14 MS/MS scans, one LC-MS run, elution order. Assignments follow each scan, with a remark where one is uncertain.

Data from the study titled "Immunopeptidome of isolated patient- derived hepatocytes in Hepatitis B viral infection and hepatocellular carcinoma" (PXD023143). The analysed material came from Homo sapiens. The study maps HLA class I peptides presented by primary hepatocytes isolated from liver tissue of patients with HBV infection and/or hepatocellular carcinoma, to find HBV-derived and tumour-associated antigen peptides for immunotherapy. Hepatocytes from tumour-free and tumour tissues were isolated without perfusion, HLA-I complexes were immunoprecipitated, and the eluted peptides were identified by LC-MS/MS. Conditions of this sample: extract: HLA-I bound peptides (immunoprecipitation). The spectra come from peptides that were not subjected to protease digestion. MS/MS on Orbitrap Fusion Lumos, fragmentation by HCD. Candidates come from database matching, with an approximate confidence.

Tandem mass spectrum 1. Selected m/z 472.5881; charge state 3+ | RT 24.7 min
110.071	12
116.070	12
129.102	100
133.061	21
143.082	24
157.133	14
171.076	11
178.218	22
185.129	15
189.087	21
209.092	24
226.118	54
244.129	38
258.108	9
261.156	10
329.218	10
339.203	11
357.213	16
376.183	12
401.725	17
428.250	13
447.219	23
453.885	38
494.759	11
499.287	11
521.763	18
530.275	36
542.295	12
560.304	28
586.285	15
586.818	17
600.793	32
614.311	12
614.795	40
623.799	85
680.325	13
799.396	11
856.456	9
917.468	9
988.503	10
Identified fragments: y1 at 133.061 | y2 at 261.156 | y3 at 376.183 | y4 at 447.219 | y5 at 560.304 | y7++ at 401.725 | y8 at 917.468 | y9 at 988.503 | y9++ at 494.759 | y10++ at 530.275 | y11++ at 586.818 | b2 at 244.129 | b3 at 357.213 | b4 at 428.250 | b5 at 499.287 | b6 at 614.311 | b8 at 856.456 | y5-H2O at 542.295 | y10-NH3++ at 521.763 | b2-H2O at 226.118 | b3-H2O at 339.203 | a3 at 329.218 | int(AA) at 143.082 | int(IA-CO) at 157.133 | int(IA) at 185.129 | int(AAD) at 258.108
Match: DKIAADNKLADKN [0.99]
Calculated mass: 1414.7416 Da; Intensity explained: 51%; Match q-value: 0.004

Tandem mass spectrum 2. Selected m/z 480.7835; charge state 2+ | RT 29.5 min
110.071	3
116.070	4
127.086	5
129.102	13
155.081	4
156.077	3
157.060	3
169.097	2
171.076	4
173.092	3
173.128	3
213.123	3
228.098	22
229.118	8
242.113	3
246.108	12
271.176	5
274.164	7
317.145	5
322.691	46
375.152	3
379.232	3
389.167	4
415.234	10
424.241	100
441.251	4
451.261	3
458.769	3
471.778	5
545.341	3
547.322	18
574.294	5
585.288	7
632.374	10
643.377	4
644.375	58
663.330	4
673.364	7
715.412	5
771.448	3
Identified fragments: y5 at 545.341 | y6 at 632.374 | b2 at 173.092 | b6 at 574.294 | b7 at 673.364 | b8++ at 415.234 | y2-NH3 at 271.176 | y7-NH3 at 771.448 | b2-H2O at 155.081 | parent-H2O++ at 471.778
Match: ATRSSAVRL [0.90]
Calculated mass: 959.5512 Da; Intensity explained: 14%; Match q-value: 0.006

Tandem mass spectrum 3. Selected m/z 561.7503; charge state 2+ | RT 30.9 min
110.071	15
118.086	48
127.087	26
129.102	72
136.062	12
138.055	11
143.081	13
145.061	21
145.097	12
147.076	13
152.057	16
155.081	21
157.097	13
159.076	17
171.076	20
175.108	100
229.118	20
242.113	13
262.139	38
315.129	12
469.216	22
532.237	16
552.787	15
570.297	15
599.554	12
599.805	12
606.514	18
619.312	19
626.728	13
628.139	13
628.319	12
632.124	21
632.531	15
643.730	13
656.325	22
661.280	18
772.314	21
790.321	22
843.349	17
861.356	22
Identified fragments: y1 at 118.086 | y2 at 175.108 | y3 at 262.139 | b2 at 159.076 | b6 at 532.237 | b7 at 661.280 | b8 at 790.321 | b9 at 861.356 | y2-H2O at 157.097 | b4-H2O at 315.129 | b8-H2O at 772.314 | b9-H2O at 843.349
Match: TGSSAQEEASGV [0.98]
Calculated mass: 1121.4837 Da; Intensity explained: 40%; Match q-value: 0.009

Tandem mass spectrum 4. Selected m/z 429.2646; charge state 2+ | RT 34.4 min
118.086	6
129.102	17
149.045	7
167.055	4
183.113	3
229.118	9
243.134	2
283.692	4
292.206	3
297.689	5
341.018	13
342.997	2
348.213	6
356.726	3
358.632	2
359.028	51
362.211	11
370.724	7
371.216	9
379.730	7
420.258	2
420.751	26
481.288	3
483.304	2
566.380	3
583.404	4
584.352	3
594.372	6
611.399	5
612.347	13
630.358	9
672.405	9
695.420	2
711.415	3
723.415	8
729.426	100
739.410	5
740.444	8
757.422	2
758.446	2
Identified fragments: y1 at 118.086 | y6 at 672.405 | y7 at 729.426 | b6 at 611.399 | b7 at 740.444 | b7++ at 370.724 | y2-H2O at 229.118 | y7-H2O at 711.415 | b5-NH3 at 481.288 | b6-NH3 at 594.372 | b6-NH3++ at 297.689 | b7-NH3 at 723.415 | b7-NH3++ at 362.211 | a6 at 583.404 | parent-H2O++ at 420.258 | parent-NH3++ at 420.751 | int(LE) at 243.134
Match: KGGRVLEV [0.90]
Calculated mass: 856.5131 Da; Intensity explained: 56%; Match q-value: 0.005

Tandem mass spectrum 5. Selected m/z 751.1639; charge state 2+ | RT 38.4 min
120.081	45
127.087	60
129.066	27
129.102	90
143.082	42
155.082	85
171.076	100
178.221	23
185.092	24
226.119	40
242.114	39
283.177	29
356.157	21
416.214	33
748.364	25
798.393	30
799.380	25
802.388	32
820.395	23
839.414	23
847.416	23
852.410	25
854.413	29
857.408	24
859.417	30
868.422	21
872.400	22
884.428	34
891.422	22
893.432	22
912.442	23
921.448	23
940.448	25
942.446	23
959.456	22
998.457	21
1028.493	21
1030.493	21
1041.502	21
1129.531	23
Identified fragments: nothing assigned
Match: no peptide assigned

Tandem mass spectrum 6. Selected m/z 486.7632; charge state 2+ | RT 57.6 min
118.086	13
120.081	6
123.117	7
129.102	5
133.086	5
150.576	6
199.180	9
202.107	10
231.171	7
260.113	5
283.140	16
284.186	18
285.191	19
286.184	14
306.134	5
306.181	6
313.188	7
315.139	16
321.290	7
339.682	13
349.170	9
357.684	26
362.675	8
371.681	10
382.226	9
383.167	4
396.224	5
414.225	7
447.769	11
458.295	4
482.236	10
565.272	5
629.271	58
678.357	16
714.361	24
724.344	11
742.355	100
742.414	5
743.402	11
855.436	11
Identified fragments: y1 at 118.086 | y2 at 231.171 | b4 at 383.167 | b5 at 482.236 | b6 at 629.271 | b6++ at 315.139 | b7 at 742.355 | b7++ at 371.681 | b8 at 855.436 | b6-CH4SO at 565.272 | b6-H2O++ at 306.134 | b7-CH4SO at 678.357 | b7-H2O at 724.344 | b7-H2O++ at 362.675 | a7 at 714.361
Match: GTSHVM[+15.9949]LIV [0.90]
Calculated mass: 971.5110 Da; Intensity explained: 55%

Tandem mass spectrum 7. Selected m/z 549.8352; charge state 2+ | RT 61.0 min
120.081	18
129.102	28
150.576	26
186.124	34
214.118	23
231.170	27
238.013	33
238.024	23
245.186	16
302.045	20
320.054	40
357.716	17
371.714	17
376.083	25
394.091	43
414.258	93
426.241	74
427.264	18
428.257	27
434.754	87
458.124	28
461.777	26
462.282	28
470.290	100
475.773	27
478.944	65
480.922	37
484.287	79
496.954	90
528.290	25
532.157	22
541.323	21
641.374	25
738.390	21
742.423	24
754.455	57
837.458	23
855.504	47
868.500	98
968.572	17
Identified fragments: y2 at 231.170 | b4 at 528.290 | b5 at 641.374 | b6 at 754.455 | b7 at 868.500 | b7++ at 434.754 | b8++ at 484.287 | b7-NH3++ at 426.241 | b8-NH3++ at 475.773 | parent-NH3++ at 541.323
Match: KRQDLLNVL [0.90]
Calculated mass: 1097.6557 Da; Intensity explained: 34%; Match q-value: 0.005

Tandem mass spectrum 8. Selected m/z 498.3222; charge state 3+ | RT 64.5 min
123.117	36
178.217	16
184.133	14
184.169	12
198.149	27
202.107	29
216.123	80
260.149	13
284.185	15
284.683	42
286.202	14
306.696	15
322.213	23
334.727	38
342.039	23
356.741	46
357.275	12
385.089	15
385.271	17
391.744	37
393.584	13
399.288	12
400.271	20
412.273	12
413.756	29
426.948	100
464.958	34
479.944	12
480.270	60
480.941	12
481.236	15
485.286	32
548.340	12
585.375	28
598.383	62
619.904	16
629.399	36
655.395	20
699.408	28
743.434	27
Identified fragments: nothing assigned
Match: no confident match

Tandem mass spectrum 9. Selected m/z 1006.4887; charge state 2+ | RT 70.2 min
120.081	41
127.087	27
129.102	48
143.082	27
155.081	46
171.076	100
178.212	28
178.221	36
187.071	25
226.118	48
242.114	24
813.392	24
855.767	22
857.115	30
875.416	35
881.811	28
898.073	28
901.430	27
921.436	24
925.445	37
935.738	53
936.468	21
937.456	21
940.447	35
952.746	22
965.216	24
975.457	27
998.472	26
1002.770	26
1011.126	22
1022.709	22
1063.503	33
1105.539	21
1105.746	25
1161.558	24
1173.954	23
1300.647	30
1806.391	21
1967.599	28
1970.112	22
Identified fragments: nothing assigned
Match: unknown

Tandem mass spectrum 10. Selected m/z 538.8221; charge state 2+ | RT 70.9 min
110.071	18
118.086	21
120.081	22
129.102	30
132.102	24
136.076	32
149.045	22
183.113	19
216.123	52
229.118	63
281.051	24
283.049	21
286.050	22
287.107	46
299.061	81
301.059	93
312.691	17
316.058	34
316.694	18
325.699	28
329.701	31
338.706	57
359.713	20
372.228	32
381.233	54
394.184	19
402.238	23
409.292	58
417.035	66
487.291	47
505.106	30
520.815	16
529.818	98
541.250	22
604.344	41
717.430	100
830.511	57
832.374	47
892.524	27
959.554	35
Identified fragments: nothing assigned
Match: no confident match

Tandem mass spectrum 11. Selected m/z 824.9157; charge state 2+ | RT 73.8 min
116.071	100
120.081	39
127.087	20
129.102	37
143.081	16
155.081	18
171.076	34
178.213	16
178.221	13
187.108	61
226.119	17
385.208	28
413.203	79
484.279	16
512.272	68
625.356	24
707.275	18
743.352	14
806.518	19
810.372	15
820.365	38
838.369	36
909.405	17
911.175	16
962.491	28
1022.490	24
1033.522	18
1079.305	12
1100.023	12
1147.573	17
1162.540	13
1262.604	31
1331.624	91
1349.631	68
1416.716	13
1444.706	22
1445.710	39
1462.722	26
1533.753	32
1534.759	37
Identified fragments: y1 at 116.071 | y2 at 187.108 | b4 at 413.203 | b5 at 512.272 | b6 at 625.356 | b9 at 962.491 | b10 at 1033.522 | b11 at 1147.573 | b12 at 1262.604 | b13 at 1349.631 | b14 at 1462.722 | b15 at 1533.753 | b13-H2O at 1331.624 | b14-H2O at 1444.706 | a2 at 171.076 | a4 at 385.208 | a5 at 484.279 | b15 M+1 at 1534.759
Match: [-17.0265]-QSTLVIAEHANDSLAP [0.99]
Calculated mass: 1647.8104 Da; Intensity explained: 63%; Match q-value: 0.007

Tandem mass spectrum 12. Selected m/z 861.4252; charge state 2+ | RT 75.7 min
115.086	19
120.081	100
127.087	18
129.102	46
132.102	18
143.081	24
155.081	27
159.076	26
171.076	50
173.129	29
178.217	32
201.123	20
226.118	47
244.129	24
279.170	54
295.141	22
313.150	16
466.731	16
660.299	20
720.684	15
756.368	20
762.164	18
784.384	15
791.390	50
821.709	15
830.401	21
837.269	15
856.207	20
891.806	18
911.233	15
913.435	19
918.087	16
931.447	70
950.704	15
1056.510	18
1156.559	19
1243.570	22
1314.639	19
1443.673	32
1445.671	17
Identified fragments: y1 at 132.102 | y2 at 279.170 | y8 at 791.390 | b2 at 201.123 | b7 at 784.384 | b8 at 931.447 | b11 at 1156.559 | b13 at 1314.639 | b14 at 1443.673 | b8-H2O at 913.435 | a2 at 173.129 | int(PG-CO) at 127.087 | int(PG) at 155.081 | int(AS) at 159.076 | int(PQ) at 226.118 | int(DK) at 244.129 | int(PGAS) at 313.150 | imm F at 120.081
Match: SLDDKPQFPGASAEFI [0.90]
Calculated mass: 1720.8308 Da; Intensity explained: 56%; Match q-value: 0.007

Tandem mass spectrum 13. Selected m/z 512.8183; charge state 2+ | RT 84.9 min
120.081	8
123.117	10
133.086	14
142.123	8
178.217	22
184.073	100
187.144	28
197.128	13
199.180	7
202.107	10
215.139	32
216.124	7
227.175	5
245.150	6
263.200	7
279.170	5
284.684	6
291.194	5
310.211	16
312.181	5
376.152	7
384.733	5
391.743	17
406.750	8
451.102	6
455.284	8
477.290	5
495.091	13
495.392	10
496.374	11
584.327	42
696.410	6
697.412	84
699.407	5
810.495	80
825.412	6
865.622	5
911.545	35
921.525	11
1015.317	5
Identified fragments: nothing assigned
Match: unknown

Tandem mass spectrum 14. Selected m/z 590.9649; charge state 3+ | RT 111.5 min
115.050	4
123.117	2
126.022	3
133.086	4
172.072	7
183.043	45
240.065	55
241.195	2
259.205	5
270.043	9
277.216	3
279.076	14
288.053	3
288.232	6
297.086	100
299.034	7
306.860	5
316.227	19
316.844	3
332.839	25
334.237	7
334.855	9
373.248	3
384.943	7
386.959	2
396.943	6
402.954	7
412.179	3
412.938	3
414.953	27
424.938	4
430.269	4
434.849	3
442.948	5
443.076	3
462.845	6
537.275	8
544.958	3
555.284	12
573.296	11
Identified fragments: nothing assigned
Match: unidentified